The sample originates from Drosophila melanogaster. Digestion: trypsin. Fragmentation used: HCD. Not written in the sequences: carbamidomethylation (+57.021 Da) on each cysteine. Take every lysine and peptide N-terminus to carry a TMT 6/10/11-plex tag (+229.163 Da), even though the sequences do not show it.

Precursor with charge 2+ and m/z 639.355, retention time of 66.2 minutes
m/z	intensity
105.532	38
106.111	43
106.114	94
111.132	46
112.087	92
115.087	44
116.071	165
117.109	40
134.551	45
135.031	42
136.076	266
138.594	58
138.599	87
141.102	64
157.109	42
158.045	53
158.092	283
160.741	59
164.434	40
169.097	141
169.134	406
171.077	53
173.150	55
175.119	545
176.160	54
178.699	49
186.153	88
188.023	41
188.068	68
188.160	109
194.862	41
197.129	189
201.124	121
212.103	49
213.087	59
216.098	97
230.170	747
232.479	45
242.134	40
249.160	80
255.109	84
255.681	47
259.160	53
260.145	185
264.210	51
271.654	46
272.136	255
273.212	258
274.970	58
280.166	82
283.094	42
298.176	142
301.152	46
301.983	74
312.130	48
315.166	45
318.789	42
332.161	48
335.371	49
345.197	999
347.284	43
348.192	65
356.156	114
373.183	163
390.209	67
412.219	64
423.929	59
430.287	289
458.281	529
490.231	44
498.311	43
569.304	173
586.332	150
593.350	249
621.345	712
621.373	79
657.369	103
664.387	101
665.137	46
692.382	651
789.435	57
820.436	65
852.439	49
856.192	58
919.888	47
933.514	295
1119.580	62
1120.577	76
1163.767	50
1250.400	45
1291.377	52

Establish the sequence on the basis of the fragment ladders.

Precursor at m/z 639.355 and 2+, hence neutral mass 1276.695 Da.

The y ladder begins at 19.018 (water plus a proton) and is read from the C-terminus:
y1 175.119: +156.101 = R
y3 390.209: +215.090 = possibly N + T, or Q + S (order not shown)
y5 586.332: +196.123 = possibly P + V (order not shown)
y6 657.369: +71.037 = A
y7 820.436: +163.067 = Y
y8 933.514: +113.078 = L/I
The whole peptide (MH+) lies 344.19 above the last y ion, matching D with the terminal +229.16

The b ions, taken from the N-terminus, build up from a proton (1.007):
b1 345.197: +344.190 = D with the terminal +229.16
b2 458.281: +113.084 = L/I
b3 621.345: +163.064 = Y
b4 692.382: +71.037 = A
b5 789.435: +97.053 = P

The complement of y 390.209 lies 99.07 from b 789.435: V

Together the steps give DLYAPV<215.090>R, with each open stretch written as its mass. L = Leu or Ile.

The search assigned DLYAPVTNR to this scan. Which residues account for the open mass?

TN accounts for the 215.090 gap (calc. 215.091).
Peptide mass: 1276.698 Da (calculated).

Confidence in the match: very strong, 99%
Identified fragments: 175.119: y1 | 390.209: y3 | 586.332: y5 | 657.369: y6 | 820.436: y7 | 933.514: y8 | 345.197: b1 | 458.281: b2 | 621.345: b3 | 692.382: b4 | 789.435: b5 | 157.109: y1-H2O | 158.092: y1-NH3 | 272.136: y2-NH3 | 373.183: y3-NH3 | 569.304: y5-NH3 | 430.287: a2 | 593.350: a3 | 664.387: a4 | 141.102: internal AP-CO | 169.097: internal AP | 169.134: internal PV-CO | 197.129: internal PV | 201.124: internal VT | 216.098: internal TN | 280.166: internal PVT-H2O | 298.176: internal PVT | 315.166: internal VTN | 332.161: internal YAP | 348.192: internal LYA | 412.219: internal PVTN | 112.087: imm R-NH3 | 136.076: imm Y | 230.170: whole tag